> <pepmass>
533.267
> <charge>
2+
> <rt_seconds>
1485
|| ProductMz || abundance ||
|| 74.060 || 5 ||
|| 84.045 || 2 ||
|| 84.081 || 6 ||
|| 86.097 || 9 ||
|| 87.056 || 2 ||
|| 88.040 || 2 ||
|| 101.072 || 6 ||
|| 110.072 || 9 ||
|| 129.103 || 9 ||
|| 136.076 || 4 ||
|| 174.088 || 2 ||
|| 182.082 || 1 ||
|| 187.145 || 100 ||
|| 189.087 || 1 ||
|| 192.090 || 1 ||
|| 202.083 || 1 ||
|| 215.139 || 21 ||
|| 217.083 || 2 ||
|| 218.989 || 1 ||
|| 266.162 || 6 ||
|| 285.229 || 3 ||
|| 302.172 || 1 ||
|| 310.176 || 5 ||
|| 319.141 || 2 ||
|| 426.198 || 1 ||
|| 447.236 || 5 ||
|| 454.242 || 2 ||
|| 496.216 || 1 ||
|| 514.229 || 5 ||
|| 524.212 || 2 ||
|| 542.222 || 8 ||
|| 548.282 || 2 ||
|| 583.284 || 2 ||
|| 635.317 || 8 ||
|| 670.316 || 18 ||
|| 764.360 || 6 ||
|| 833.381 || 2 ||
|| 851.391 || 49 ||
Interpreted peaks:
| m/z | ion |
|---|---|
| 182.08 | y1 |
| 310.18 | y2 |
| 447.24 | y3 |
| 548.28 | y4 |
| 635.32 | y5 |
| 764.36 | y6 |
| 851.39 | y7 |
| 426.20 | y7 2+ |
| 215.14 | b2 |
| 302.17 | b3 |
| 833.38 | y7-H2O |
| 74.06 | a1 |
| 187.15 | a2 |
| 189.09 | internal ST |
| 217.08 | internal SE |
| 266.16 | internal HK |
| 454.24 | internal STHK |
| 84.05 | Imm-E-H2O |
| 84.08 | Imm-K-NH3 |
| 86.10 | Imm-L/I |
| 110.07 | Imm-H |
| 136.08 | Imm-Y |
Rank 1: TLSESTHKY 99%
Mods: none
Molecular formula: C46H72N12O17
Monoisotopic mass: 1064.5138 Da
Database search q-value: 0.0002
Taxon: Homo sapiens
Neutral mass: 1064.519 Da
Residues the ladder does not order: T1-L2

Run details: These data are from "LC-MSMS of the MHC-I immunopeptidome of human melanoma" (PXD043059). Derived from Homo sapiens. Sample details: extract: MHC class I immunoprecipitated peptides. Enzyme: none (no digestion step). For these measurements the instrument was orbitrap.